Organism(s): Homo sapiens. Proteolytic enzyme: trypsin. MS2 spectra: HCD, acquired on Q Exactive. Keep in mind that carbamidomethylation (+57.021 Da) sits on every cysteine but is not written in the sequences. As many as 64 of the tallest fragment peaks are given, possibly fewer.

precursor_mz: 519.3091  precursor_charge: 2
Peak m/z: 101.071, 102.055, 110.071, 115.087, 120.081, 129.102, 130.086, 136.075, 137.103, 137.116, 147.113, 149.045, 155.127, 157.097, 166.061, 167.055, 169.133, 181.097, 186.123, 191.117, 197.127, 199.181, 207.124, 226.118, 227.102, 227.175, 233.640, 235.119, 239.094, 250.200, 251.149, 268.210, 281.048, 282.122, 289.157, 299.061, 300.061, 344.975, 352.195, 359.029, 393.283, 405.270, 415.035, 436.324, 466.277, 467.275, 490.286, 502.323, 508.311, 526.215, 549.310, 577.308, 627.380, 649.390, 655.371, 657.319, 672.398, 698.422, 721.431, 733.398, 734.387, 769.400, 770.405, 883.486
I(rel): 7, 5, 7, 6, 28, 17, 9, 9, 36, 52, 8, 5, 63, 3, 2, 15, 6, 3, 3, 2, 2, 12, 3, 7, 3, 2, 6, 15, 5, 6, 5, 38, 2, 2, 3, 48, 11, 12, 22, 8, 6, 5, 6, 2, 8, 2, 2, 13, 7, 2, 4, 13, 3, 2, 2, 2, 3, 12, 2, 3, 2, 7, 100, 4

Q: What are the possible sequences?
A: LLR[Label:13C(6)15N(4)]DFDIK[Label:13C(6)15N(2)]
Posterior probability: 0.99

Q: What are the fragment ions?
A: 770.405: b6 | 155.127: y1 | 137.116: y1-H2O | 268.210: y2 | 120.081: imm F | 199.181: a2 | 508.311: b4 | 393.283: b3 | 250.200: y2-H2O | 883.486: b7 | 627.380: a5 | 655.371: b5 | 227.175: b2

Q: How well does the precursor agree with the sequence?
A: We calculate m/z 519.3091, so the error is 0.0 ppm.

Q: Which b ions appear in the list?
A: b2, b3, b4, b5, b6 and b7.

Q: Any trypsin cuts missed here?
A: No.

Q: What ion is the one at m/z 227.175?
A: Identity of m/z 227.175: b2 - the first 2 residues (LL), charge 1+.